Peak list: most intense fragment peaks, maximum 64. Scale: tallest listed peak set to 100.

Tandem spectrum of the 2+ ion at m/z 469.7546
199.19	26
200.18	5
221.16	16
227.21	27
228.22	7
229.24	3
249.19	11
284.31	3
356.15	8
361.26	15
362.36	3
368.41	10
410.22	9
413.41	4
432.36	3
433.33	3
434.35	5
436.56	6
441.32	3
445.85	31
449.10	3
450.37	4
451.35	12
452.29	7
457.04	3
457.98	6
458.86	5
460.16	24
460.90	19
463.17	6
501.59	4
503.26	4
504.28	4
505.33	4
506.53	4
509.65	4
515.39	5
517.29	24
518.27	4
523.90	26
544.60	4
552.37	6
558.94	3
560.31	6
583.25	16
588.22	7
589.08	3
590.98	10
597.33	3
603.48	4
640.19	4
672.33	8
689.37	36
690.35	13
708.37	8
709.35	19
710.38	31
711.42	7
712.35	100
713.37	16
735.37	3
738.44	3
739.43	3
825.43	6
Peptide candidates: {"LLEFSAMK": "high, 95%"}
Calculated mass: 937.4943 Da
Mass error: +0.4 ppm
Cleavages seen: 4 of 7
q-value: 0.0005
Observed mass: 937.495 Da
Order taken from the database: S5-K8
What each peak is: a2 at 199.19, b2 at 227.21, b3 at 356.15, prec-H2O++ at 460.90, b4 at 503.26, y5 at 583.25, y6 at 712.35, y6 isotope at 713.37, y7 at 825.43

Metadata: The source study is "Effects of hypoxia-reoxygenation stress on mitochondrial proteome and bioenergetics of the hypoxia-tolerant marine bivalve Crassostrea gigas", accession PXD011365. Organism(s): Magallana gigas. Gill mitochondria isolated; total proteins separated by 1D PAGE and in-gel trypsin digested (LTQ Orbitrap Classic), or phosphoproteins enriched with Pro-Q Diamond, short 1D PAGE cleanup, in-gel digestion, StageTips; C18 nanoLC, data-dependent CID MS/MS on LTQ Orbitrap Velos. Sample conditions: material: gill mitochondria; extract: phosphoprotein-enriched mitochondrial proteins. Proteins were subjected to digestion with trypsin. Fragment masses are of low resolution, good to about 0.5 m/z.